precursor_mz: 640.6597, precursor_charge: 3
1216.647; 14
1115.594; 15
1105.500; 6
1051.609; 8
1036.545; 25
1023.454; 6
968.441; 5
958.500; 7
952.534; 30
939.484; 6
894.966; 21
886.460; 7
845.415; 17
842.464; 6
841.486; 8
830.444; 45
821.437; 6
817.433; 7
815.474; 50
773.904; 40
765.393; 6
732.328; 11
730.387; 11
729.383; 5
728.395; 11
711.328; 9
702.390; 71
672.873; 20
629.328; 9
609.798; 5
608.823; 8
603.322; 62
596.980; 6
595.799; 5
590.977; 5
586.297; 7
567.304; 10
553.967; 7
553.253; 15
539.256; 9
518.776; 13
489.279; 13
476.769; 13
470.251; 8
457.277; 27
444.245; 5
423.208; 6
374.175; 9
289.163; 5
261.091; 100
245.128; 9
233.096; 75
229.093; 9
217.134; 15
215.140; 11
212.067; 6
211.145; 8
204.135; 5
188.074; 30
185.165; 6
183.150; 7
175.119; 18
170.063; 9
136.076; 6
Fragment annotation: Imm-Y 136.076; y1 175.119; a2 233.096; b2 261.091; y2 289.163; b3 374.175; internal LSDK 444.245; y8++ 476.769; y4 489.279; b9++ 553.253; y14+++ 553.967; y5-NH3 586.297; y15+++ 596.980; y5 603.322; y10++ 608.823; b10++ 609.798; y11++ 672.873; y6 702.390; y12++ 730.387; y13-NH3++ 765.393; y13++ 773.904; y7 815.474; y14-H2O++ 821.437; y14++ 830.444; y15-NH3++ 886.460; y15++ 894.966; y8 952.534; b8 968.441; b9 1105.500; y9 1115.594; y10 1216.647
Peptide matches:
1) MELSDKTYHLVNSINR (99%)
Matched intensity: 68%
Cleavages seen: 14 of 15

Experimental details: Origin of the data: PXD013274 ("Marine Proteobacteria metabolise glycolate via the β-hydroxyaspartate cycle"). The sample was taken from Paracoccus denitrificans PD1222. Sample details: strain: PD1222; material: cells; time: mid-exponential phase; extract: SDS lysate, tryptic peptides (SP3). For digestion, trypsin was used. The instrument in this experiment was Q Exactive.